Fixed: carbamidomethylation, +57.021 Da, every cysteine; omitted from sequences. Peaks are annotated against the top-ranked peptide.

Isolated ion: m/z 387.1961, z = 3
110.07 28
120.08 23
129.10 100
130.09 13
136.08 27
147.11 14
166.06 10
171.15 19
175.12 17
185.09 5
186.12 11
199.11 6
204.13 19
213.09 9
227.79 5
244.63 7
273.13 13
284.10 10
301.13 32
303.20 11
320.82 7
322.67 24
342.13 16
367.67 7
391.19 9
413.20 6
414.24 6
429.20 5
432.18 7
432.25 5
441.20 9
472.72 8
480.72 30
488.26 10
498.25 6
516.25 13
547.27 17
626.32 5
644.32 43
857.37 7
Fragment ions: immonium H (110.07), y1-H2O+ (129.10), y1-NH3+ (130.09), immonium Y (136.08), y1+ (147.11), internal PD-CO (185.09), y2-H2O+ (186.12), b2-NH3+ (199.11), y2+ (204.13), internal PD (213.09), internal YH-CO (273.13), internal YH (301.13), y3+ (303.20), y6++ (322.67), internal PDE (342.13), y7++ (391.19), y4-H2O+ (414.24), y4+ (432.25), internal PDEV (441.20), y8++ (472.72), a4+ (488.26), b4-H2O+ (498.25), b4+ (516.25), y5+ (547.27), y6+ (644.32), b7+ (857.37)
Interpretation: SKYHPDEVGK [99%]
Modifications: none | Monoisotopic mass: 1158.5669 Da | Error: -0.4 ppm | Intensity explained: 74% | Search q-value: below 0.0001 | Protein match: Serrate RNA effector molecule homolog (Srrt, Q99MR6) | Residues: 199-208

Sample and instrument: Biological source: Mus musculus. enzyme=trypsin. Instrument used: Orbitrap Exploris 480. Fragmentation used: HCD.